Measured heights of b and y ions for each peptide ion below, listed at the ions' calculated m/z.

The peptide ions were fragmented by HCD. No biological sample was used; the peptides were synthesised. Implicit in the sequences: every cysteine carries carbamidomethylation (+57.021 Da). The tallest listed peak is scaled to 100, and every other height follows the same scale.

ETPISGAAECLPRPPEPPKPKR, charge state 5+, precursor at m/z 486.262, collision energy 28
175.119 14 y1
231.098 6 b2
361.737 64 y6 2+
400.267 6 y3
433.595 56 y11 3+
441.234 7 b4
471.289 12 y12 3+
523.311 6 y9 2+
524.633 65 y13 3+
567.647 48 y14 3+
591.326 67 y15 3+
615.005 7 y16 3+
625.414 9 y5
634.012 9 y17 3+
649.888 100 y11 2+
656.325 13 b7
663.023 13 y18 3+
706.430 20 y12 2+
722.467 11 y6
727.362 8 b8
786.446 30 y13 2+
850.967 11 y14 2+

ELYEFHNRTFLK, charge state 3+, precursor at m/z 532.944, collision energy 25
147.113 12 y1
243.134 14 b2
260.197 3 y2
332.711 1 y5 2+
389.732 10 y6 2+
406.197 1 b3
407.265 1 y3
458.262 24 y7 2+
508.313 1 y4
531.796 60 y8 2+
535.240 1 b4
545.259 1 b8 2+
595.783 1 b9 2+
596.317 54 y9 2+
664.414 1 y5
677.849 100 y10 2+
725.859 5 b11 2+
734.391 6 y11 2+
778.457 1 y6
819.367 1 b6
915.516 1 y7
1062.584 1 y8

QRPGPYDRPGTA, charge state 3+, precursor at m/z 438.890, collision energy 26
191.103 3 y2
268.651 18 b5 2+
285.167 12 b2
345.177 8 y4
350.182 2 b6 2+
439.241 100 b4
467.225 2 y9 2+
485.746 11 b8 2+
501.278 12 y5
515.751 21 y10 2+
562.783 10 b10 2+
593.802 8 y11 2+
613.307 23 b11 2+
616.305 54 y6
779.368 54 y7
876.421 3 y8
933.442 4 y9

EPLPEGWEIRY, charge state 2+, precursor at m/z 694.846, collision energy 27
182.081 1 y1
227.103 16 b2
338.182 11 y2
340.187 6 b3
437.239 1 b4
451.266 10 y3
525.256 100 y8 2+
566.282 1 b5
580.309 14 y4
581.798 15 y9 2+
604.309 1 b10 2+
630.325 2 y10 2+
766.388 8 y5
809.383 1 b7
823.410 32 y6
938.425 1 b8
952.452 11 y7
1049.505 60 y8
1162.589 6 y9
1259.642 1 y10

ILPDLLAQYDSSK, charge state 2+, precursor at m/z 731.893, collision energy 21
147.113 1 y1
227.175 10 b2
234.145 1 y2
321.177 1 y3
324.228 1 b3
436.204 1 y4
439.255 2 b4
512.769 1 y9 2+
552.339 2 b5
599.267 2 y5
618.809 100 y11 2+
665.423 2 b6
675.351 3 y12 2+
727.326 2 y6
736.460 1 b7
798.363 5 y7
864.519 1 b8
911.447 2 y8
1024.531 1 y9
1027.582 1 b9
1139.558 1 y10
1142.609 1 b10
1229.641 1 b11
1236.611 10 y11
1316.673 1 b12
1349.695 1 y12

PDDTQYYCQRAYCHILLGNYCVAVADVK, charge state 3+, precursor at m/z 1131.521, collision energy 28
147.113 26 y1
213.087 14 b2
246.181 59 y2
328.114 22 b3
361.208 15 y3
429.162 13 b4
432.245 33 y4
531.314 15 y5
602.351 22 y6
699.791 5 b11 2+
701.419 10 y7
720.284 10 b6
861.338 12 b13 2+
929.867 100 b14 2+
986.409 69 b15 2+
1024.513 13 y9
1042.951 65 b16 2+
1099.493 36 b17 2+
1111.564 4 y19 2+
1138.556 8 y10
1185.026 14 b19 2+
1195.578 48 y11
1255.609 8 y21 2+
1308.662 31 y12
1327.537 5 b10
1337.140 9 y22 2+
1346.573 12 b21 2+
1396.107 6 b22 2+
1418.672 10 y23 2+
1421.746 32 y13
1481.159 9 b24 2+
1534.830 6 y14
1561.638 10 b12
1574.192 13 b26 2+
1721.668 10 b13

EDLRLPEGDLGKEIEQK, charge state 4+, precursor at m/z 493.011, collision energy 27
147.113 9 y1
245.077 3 b2
259.153 1 y4 2+
275.171 13 y2
314.177 1 b5 2+
315.519 1 y8 3+
362.703 1 b6 2+
372.868 1 y10 3+
387.721 3 y6 2+
404.214 5 y3
416.232 14 y7 2+
448.233 49 y12 3+
472.774 39 y8 2+
485.928 2 y13 3+
513.249 1 b9 2+
514.262 2 b4
517.298 7 y4
530.288 11 y9 2+
537.962 25 y14 3+
558.798 90 y10 2+
575.656 28 y15 3+
613.999 16 y16 3+
623.320 62 y11 2+
627.346 4 b5
646.341 13 y5
671.846 100 y12 2+
724.399 1 b6
726.870 1 b13 2+
728.388 4 y13 2+
774.436 5 y6
783.412 1 b14 2+
831.457 11 y7
853.441 1 b7
944.541 3 y8
1025.490 1 b9
1116.589 3 y10
1245.632 1 y11